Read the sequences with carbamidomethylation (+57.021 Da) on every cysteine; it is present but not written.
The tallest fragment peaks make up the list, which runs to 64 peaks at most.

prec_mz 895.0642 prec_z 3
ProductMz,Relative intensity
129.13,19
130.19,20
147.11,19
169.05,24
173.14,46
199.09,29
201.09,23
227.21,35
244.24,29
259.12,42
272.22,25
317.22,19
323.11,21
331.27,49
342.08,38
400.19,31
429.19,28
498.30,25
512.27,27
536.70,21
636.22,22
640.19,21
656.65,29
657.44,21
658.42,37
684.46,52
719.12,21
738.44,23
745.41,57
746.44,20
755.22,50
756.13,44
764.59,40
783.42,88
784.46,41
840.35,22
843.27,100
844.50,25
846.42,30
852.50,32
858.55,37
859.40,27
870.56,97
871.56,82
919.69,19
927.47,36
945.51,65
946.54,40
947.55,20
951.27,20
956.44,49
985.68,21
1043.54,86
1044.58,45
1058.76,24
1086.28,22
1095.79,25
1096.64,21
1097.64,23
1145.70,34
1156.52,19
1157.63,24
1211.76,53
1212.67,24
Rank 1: DRWPEVSPEDTQSLSLSEES[+79.9663]PSK (near certain, 99%)
Elemental formula: C110H172N29O47P
Calculated mass: 2682.1698 Da
Mass error: +0.4 ppm
Intensity explained: 54%
Bonds covered: 12 of 22
Taxon: Homo sapiens
Neutral mass: 2682.171 Da
Stretches of unproven order: D1-R2, W3-E5, P8-D10, T11-S13, S17-E19, P21-S22
Identified fragments: 129.13: y1-H2O | 130.19: y1-NH3 | 147.11: y1 | 244.24: a2 | 272.22: b2 | 331.27: y3 | 400.19: y4-H3PO4 | 498.30: y4 | 658.42: y6-H3PO4 | 684.46: b5 | 745.41: y7-H3PO4 or y14-H3PO4++ | 764.59: b13++ | 783.42: b6 | 784.46: b6 13C | 843.27: y7 | 852.50: b7-H2O | 858.55: y8-H3PO4 or y16-H3PO4++ | 870.56: b7 | 945.51: y9-H3PO4 | 946.54: y9-H3PO4 13C | 951.27: y17++ | 956.44: y8 | 1043.54: y9 | 1044.58: y9 13C | 1156.52: y10 | 1157.63: y21-H3PO4++ | 1211.76: b10 | 1212.67: b10 13C

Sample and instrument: Sampled organism(s): Homo sapiens. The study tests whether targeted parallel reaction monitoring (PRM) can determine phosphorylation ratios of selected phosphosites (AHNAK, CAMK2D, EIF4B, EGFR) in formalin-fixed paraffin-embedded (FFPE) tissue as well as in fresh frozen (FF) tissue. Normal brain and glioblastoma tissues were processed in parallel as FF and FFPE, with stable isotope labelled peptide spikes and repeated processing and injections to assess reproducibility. Spectrometer: Orbitrap Fusion Lumos. The fragment scans are low resolution (about ±0.5 m/z).